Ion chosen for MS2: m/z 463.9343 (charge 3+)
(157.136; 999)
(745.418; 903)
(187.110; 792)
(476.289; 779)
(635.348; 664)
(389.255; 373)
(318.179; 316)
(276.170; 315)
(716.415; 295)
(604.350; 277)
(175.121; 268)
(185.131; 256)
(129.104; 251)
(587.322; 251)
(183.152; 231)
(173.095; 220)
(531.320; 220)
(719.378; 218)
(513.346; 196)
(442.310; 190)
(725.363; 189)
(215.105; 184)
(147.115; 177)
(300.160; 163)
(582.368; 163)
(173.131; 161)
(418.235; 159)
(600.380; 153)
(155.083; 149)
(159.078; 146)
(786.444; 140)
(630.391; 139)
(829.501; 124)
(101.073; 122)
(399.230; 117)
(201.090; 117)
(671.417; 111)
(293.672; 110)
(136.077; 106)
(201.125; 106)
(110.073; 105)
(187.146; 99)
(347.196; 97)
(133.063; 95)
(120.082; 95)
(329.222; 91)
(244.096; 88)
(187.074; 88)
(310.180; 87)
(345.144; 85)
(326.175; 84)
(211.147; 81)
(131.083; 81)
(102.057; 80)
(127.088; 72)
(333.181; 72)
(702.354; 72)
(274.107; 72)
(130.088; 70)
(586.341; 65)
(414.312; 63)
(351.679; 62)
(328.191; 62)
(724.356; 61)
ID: KSIIASADQSLTR
Assignment confidence: 99%
Molecular formula: C58H104N18O21
Calculated mass: 1388.7623 Da
Precursor mass error: +13.5 ppm
Matched intensity: 33%
Bond coverage: 10 of 12
Observed mass: 1388.781 Da
Ions assigned:
(157.136; 999) ?
(745.418; 903) ?
(187.110; 792) ?
(476.289; 779) y4
(635.348; 664) ?
(389.255; 373) y3
(318.179; 316) ?
(276.170; 315) y2
(716.415; 295) ?
(604.350; 277) y5
(175.121; 268) y1
(185.131; 256) ?
(129.104; 251) ?
(587.322; 251) y5-NH3
(183.152; 231) ?
(173.095; 220) ?
(531.320; 220) ?
(719.378; 218) y6
(513.346; 196) b5
(442.310; 190) b4
(725.363; 189) ?
(215.105; 184) ?
(147.115; 177) ?
(300.160; 163) ?
(582.368; 163) b6-H2O
(173.131; 161) ?
(418.235; 159) ?
(600.380; 153) b6
(155.083; 149) ?
(159.078; 146) ?
(786.444; 140) b8
(630.391; 139) ?
(829.501; 124) ?
(101.073; 122) imm(Q)
(399.230; 117) ?
(201.090; 117) ?
(671.417; 111) b7
(293.672; 110) y5-H2O^2+
(136.077; 106) ?
(201.125; 106) ?
(110.073; 105) ?
(187.146; 99) ?
(347.196; 97) ?
(133.063; 95) ?
(120.082; 95) ?
(329.222; 91) b3
(244.096; 88) ?
(187.074; 88) ?
(310.180; 87) ?
(345.144; 85) internal ASAD
(326.175; 84) ?
(211.147; 81) ?
(131.083; 81) ?
(102.057; 80) ?
(127.088; 72) ?
(333.181; 72) ?
(702.354; 72) y6-NH3
(274.107; 72) internal SAD
(130.088; 70) ?
(586.341; 65) y5-H2O
(414.312; 63) a4
(351.679; 62) y6-NH3^2+
(328.191; 62) ?
(724.356; 61) ?

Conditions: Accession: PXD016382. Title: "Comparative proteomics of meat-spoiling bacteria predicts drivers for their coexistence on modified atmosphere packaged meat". Sample conditions: material: bacterial cells; medium: meat simulation medium; time: exponential growth phase. Digestion: trypsin. Spectra were acquired by HCD fragmentation; the instrument was Q Exactive HF-X.